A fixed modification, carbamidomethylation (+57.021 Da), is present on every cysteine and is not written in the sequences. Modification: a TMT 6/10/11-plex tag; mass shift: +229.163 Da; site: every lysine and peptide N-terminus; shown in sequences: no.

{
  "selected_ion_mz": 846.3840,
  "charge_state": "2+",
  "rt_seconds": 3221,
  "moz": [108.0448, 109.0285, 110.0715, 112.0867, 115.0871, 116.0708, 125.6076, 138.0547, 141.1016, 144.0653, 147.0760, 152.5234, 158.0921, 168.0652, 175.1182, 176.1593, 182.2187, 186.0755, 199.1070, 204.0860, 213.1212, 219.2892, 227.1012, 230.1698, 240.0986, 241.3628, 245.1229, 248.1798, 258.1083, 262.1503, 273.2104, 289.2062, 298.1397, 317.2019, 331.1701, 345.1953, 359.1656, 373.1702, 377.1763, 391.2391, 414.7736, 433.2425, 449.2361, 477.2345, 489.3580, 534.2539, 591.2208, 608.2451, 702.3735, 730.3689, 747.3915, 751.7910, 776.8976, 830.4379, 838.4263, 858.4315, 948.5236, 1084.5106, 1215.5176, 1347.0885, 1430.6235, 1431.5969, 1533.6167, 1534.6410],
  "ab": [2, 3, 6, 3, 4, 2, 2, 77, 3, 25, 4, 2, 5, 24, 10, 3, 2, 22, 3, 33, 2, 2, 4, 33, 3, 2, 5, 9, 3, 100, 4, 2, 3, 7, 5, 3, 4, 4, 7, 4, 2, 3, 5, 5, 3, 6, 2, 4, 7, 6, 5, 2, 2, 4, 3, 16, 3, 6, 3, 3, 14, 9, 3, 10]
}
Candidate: SCGPVQPEACN(+0.98)SR
Certainty: very strong
Could also be: none close
Modified residues: deamidation on N11
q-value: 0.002
Matched peaks:
112.0867 → Imm-R-NH3
158.0921 → y1-NH3
175.1182 → y1
230.1698 → intact tag
245.1229 → y2-NH3
262.1503 → y2
289.2062 → a1
298.1397 → internal PEA
317.2019 → b1
359.1656 → y3-H2O
377.1763 → y3
449.2361 → a2
477.2345 → b2
534.2539 → b3
591.2208 → y5-NH3
608.2451 → y5
702.3735 → a5
730.3689 → b5
830.4379 → a6
858.4315 → b6
1430.6235 → b11

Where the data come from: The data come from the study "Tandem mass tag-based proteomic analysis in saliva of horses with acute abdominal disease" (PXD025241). The biological material was derived from Equus caballus. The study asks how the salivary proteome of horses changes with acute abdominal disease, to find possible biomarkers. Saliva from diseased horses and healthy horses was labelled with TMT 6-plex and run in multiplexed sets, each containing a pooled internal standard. Conditions of this sample: material: saliva; mixed conditions: acute abdominal disease and healthy horses with pooled internal standard. The enzyme used for digestion was trypsin. These spectra were measured on Q Exactive Plus.